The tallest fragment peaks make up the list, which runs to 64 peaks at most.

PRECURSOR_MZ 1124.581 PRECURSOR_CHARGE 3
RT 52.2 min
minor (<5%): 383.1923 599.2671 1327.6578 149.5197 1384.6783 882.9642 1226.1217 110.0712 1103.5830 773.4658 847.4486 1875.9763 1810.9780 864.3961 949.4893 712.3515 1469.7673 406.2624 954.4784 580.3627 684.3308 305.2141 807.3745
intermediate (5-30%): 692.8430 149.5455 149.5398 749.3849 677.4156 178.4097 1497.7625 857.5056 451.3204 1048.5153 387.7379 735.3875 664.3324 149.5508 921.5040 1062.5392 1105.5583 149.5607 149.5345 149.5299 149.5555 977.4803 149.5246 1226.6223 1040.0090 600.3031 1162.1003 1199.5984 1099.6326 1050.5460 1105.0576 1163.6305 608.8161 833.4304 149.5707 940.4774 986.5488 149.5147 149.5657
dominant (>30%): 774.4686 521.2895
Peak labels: 774.4686 -> y4, 521.2895 -> b2, 692.8430 -> b11++, 749.3849 -> b12++, 677.4156 -> y3, 1497.7625 -> b12, 857.5056 -> y5-CH4SO, 451.3204 -> y1, 1048.5153 -> b18++, 387.7379 -> y4++, 664.3324 -> b10++, 921.5040 -> y5, 1062.5392 -> b8, 1105.5583 -> b19++ 13C, 1226.6223 -> b21++ 13C, 1040.0090 -> b18-NH3++, 600.3031 -> b9++, 1199.5984 -> b9, 1099.6326 -> y7-CH4SO, 1050.5460 -> y6, 1105.0576 -> b19++, 1163.6305 -> y7, 833.4304 -> b14++, 940.4774 -> b16++, 986.5488 -> y6-CH4SO, 383.1923 -> internal PAVD, 599.2671 -> internal PAVDSE, 1327.6578 -> b10, 1384.6783 -> b11, 882.9642 -> b15++, 1226.1217 -> b21++, 110.0712 -> immonium H, 847.4486 -> b6, 1810.9780 -> y14-CH4SO, 1469.7673 -> a12, 406.2624 -> b1, 580.3627 -> y2, 684.3308 -> b11-NH3++, 305.2141 -> intact tag
Likeliest peptide: [TMTpro]-TDPGTATNHQGLPAVDSEILEM[Oxidation]PPEK[TMTpro] - 99%
Mods: a TMTpro tag on the N-terminus, oxidation on M22 and a TMTpro tag on K26
Molecular formula: C133[13C]14H237N33[15N]4O50S
Calculated mass: 3370.7212 Da
Explained intensity: 70%
Backbone bonds with an ion: 19 of 25
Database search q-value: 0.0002
Source protein: UBX domain-containing protein 7 (UBXN7, O94888)
Protein's organism: Homo sapiens
Observed mass: 3370.721 Da

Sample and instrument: The sample derives from Homo sapiens. Sample conditions: strain: HCT116; material: cell lysate; extract: soluble fraction after 48-58 °C heat gradient; multiplexed treatments: water control, O-acetyl-ADP-ribose, ADP-ribose, nicotinamide, NAD, AMP (1 mM each). Enzymatic digestion was performed using trypsin. The instrument in this experiment was Orbitrap Fusion Lumos; ions were fragmented by HCD.